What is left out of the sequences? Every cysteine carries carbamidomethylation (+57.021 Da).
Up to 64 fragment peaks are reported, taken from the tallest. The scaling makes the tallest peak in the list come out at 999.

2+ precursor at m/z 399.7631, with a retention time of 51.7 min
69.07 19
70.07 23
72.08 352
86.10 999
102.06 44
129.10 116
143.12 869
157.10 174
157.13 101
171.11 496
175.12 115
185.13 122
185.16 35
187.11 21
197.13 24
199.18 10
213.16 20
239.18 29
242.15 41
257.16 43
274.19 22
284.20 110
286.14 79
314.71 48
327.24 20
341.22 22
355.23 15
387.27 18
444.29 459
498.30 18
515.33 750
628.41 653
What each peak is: {"86.10": "Imm-L/I", "143.12": "a2", "515.33": "y5", "628.41": "y6", "171.11": "b2", "444.29": "y4", "72.08": "Imm-V", "185.13": "int(IA)", "175.12": "y1", "284.20": "b3", "157.13": "int(IA-CO)", "314.71": "y6 2+", "257.16": "y2-NH3", "242.15": "int(IAG)", "185.16": "int(VI-CO)", "274.19": "y2", "341.22": "int(VIAG)", "213.16": "int(VI)", "327.24": "a4", "387.27": "y3", "498.30": "y5-NH3", "355.23": "b4"}
Rank 1: AVIAGLVR
Estimated probability: 0.99
Chemical formula: C36H67N11O9
Calculated monoisotopic mass: 797.5123 Da
Bond coverage: 6 of 7
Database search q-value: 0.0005
Neutral mass: 797.512 Da
Residues the ladder does not order: A1-V2

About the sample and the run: The sample analysed here came from Methylocystis hydrogenophila. Proteolysis was carried out with trypsin. Source instrument: Q Exactive.